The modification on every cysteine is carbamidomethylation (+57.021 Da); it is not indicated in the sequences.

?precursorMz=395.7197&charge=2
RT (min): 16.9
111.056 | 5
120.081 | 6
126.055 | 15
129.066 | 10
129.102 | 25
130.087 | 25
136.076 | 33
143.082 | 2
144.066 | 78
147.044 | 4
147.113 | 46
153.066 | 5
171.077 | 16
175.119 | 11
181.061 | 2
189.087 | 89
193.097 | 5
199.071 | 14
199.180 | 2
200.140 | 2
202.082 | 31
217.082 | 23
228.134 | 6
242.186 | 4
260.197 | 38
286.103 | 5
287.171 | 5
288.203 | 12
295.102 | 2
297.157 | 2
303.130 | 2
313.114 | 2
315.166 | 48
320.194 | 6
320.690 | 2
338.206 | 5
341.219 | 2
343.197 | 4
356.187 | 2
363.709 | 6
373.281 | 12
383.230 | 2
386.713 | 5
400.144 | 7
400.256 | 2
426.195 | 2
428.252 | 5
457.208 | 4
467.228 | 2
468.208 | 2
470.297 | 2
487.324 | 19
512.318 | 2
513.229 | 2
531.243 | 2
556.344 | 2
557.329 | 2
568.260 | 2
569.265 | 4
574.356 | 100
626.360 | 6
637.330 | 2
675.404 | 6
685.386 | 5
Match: DTSNLLK (prob. 0.99)
Modified residues: none; Elemental formula: C33H59N9O13; Calculated mass: 789.4232 Da; Error: +2.0 ppm; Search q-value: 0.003; Source protein: Cysteine sulfinic acid decarboxylase (Csad, Q9DBE0); Location: 320-326; Protein's organism: Mus musculus; Observed mass: 789.425 Da
Peak assignments: y(1)-18 = 129.10 | y(1)-17 = 130.09 | y(1) = 147.11 | a(2) = 189.09 | b(2)-18 = 199.07 | internal NL-28 = 200.14 | internal SN = 202.08 | b(2) = 217.08 | internal NL = 228.13 | y(2)-18 = 242.19 | y(2) = 260.20 | b(3)-18 = 286.10 | internal SNL-18 = 297.16 | internal TSN = 303.13 | internal SNL = 315.17 | y(6)^2 = 338.21 | internal NLL = 341.22 | y(3) = 373.28 | parent-18^2 = 386.71 | b(4)-18 = 400.14 | internal SNLL = 428.25 | y(4)-17 = 470.30 | y(4) = 487.32 | b(5)-18 = 513.23 | b(5) = 531.24 | y(5)-18 = 556.34 | y(5)-17 = 557.33 | y(5) = 574.36 | y(6) = 675.40

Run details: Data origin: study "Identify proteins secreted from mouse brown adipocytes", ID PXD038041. In terms of species, the sample is from Mus musculus. Recorded for this sample: strain: immortalized brown preadipocytes; material: conditioned medium of differentiated brown adipocytes; medium: serum-free medium, 24 h; extract: 3-kDa concentrated secreted proteins, in-gel tryptic digest. enzyme=trypsin. Which instrument? Q Exactive.